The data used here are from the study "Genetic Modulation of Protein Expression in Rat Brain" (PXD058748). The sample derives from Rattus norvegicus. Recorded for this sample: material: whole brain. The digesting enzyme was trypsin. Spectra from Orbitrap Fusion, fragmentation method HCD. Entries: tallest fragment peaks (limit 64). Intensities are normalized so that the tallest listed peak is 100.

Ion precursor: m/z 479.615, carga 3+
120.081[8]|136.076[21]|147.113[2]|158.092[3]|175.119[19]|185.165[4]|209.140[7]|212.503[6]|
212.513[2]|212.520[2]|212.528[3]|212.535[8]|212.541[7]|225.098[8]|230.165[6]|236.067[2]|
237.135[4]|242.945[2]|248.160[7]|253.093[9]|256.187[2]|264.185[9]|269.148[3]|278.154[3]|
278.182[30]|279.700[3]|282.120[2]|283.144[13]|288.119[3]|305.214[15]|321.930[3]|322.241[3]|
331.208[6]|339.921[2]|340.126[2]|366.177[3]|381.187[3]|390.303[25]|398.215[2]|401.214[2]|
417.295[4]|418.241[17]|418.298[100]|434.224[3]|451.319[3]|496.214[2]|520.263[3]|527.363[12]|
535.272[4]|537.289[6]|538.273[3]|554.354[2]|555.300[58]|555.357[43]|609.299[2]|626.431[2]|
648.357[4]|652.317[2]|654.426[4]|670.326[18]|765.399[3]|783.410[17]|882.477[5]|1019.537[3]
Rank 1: [TMTpro]-IHVIDHSGVR
Conf.: 99%
Cleavages seen: 8 of 9; Protein: Tubulin-folding cofactor B (Tbcb, Q1RP74); Position in protein: 85-94; Protein's organism: Rattus norvegicus
What each peak is:
- y1, 175.119
- y3, 331.208
- y4, 418.241
- y5, 555.300
- y5^2, 278.154
- y6, 670.326
- y7, 783.410
- y8, 882.477
- y9, 1019.537
- b1, 418.298
- b2, 555.357
- b2^2, 278.182
- b3, 654.426
- y1-NH3, 158.092
- y4-NH3, 401.214
- y5-H2O, 537.289
- y5-NH3, 538.273
- y5-H2O^2, 269.148
- y6-H2O, 652.317
- y7-H2O, 765.399
- a1, 390.303
- a2, 527.363
- a3, 626.431
- internal HV-CO, 209.140
- internal HS, 225.098
- internal HV, 237.135
- internal DH, 253.093
- internal HSG, 282.120
- internal DHS, 340.126
- internal IDH, 366.177
- internal HSGV, 381.187
- whole tag, 305.214